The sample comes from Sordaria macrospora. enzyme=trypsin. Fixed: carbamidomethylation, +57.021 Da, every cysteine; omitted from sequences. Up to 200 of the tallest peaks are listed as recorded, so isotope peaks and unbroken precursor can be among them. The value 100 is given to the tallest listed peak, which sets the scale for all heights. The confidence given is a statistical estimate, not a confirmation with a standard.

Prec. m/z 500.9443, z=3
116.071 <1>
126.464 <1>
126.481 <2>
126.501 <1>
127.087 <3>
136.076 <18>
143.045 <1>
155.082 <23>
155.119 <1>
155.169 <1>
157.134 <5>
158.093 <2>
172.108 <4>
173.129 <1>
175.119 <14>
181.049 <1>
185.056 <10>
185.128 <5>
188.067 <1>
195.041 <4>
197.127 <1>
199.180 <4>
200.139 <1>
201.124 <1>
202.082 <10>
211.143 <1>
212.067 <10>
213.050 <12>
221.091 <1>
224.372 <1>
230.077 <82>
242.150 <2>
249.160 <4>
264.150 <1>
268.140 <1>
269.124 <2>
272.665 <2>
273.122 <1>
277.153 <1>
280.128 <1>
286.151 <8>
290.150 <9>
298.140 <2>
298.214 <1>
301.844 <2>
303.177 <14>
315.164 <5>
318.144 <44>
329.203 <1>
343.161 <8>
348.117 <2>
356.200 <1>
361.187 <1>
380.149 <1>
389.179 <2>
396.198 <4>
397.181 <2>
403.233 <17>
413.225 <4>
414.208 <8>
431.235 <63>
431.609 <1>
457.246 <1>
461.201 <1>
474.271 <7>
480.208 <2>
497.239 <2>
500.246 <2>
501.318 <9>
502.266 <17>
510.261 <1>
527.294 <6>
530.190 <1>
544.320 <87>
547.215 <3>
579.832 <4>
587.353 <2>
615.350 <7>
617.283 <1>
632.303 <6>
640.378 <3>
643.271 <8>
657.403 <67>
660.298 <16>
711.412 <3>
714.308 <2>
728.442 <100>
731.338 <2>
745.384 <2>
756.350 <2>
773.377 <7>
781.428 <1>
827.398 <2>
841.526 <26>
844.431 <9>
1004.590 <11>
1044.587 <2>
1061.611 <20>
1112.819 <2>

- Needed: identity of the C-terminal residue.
  R (arginine).

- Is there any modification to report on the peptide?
  None to report.

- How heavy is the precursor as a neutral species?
  The calculation (m/z − 1.00728) × 3 returns 1499.811 Da.

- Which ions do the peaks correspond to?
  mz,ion
127.087,internal PG-CO
136.076,Imm-Y
155.082,internal PG
157.134,internal IA-CO
158.093,y1-NH3
175.119,y1
185.128,internal IA
202.082,a2
211.143,internal IP
212.067,b2-H2O
213.050,b2-NH3
221.091,internal GY
230.077,b2
242.150,internal LQ
249.160,internal YI-CO
264.150,y4-NH3++
272.665,y4++
277.153,internal YI
286.151,y2-NH3
298.214,internal IAL
303.177,y2
315.164,a3
318.144,internal PGY
329.203,y5++
343.161,b3
413.225,y3-H2O
414.208,y3-NH3
431.235,y3
480.208,b5-NH3
497.239,b5
502.266,internal PGYIA
527.294,y4-NH3
544.320,y4
579.832,y10++
615.350,internal PGYIAL
632.303,a6
640.378,y5-NH3
643.271,b6-NH3
657.403,y5
660.298,b6
711.412,y6-NH3
728.442,y6
745.384,a7
756.350,b7-NH3
773.377,b7
827.398,b8-NH3
841.526,y7
1004.590,y8
1044.587,y9-NH3
1061.611,y9

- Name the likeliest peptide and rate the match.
  DNIPGYIALLQQR
Certainty: 0.99

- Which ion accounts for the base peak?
  The identity of the m/z 728.442 peak is y6: the last 6 residues (ALLQQR), charge 1+.

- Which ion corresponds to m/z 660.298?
  The peak at m/z 660.298 is b6: the first 6 residues (DNIPGY), charge 1+.

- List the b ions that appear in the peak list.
  b2, b3, b5, b6 and b7.